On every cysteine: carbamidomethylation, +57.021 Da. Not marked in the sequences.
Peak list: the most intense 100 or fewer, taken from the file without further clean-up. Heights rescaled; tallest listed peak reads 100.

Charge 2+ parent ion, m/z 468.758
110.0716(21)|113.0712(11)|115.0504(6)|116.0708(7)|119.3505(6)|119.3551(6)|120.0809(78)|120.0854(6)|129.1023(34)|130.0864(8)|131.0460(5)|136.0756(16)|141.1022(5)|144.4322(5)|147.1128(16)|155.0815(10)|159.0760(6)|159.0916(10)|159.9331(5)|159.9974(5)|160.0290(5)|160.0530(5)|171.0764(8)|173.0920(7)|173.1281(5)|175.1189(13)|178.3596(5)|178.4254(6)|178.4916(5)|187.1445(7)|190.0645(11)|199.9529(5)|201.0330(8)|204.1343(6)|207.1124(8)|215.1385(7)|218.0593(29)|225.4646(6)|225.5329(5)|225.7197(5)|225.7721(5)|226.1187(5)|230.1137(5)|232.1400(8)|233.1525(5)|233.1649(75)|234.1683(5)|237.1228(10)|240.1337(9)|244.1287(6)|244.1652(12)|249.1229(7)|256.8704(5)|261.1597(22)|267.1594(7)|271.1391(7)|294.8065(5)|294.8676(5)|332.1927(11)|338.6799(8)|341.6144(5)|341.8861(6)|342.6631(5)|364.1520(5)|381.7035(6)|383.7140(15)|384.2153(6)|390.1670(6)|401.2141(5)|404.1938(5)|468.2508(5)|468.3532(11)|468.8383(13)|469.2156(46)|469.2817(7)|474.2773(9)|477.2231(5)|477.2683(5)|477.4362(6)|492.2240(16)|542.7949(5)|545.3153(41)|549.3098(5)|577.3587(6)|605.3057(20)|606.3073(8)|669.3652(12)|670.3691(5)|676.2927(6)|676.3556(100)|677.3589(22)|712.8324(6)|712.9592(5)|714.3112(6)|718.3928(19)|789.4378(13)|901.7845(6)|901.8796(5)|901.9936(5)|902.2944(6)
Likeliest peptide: FLMAK[GG]GR
Match confidence: very strong
Modifications: a diglycine remnant of ubiquitin on K5
Formula: C41H69N13O10S
Calculated monoisotopic mass: 935.5011 Da
Cleavages seen: 6 of 6
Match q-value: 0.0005
Protein: Hexose transport-related protein (A0A0F7SRR6)
Taxon: Phaffia rhodozyma
Observed mass: 935.501 Da
Residues whose order the peaks leave open: none
Assigned peaks: 175.1189 [y1] | 232.1400 [y2] | 474.2773 [y3] | 545.3153 [y4] | 676.3556 [y5] | 338.6799 [y5++] | 789.4378 [y6] | 261.1597 [b2] | 381.7035 [b6++] | 233.1649 [a2] | 120.0809 [immonium F] | 234.1683 [a2 13C] | 677.3589 [y5 13C]

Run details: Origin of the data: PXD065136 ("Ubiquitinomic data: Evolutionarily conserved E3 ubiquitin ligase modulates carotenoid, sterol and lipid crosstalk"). The sample was obtained from Phaffia rhodozyma. Sample conditions: strain: CBS 6938; material: cells; time: 12 h culture; extract: K-ε-GG ubiquitin remnant peptide enrichment. Cleavage enzyme: trypsin. Acquired on Q Exactive HF-X with HCD.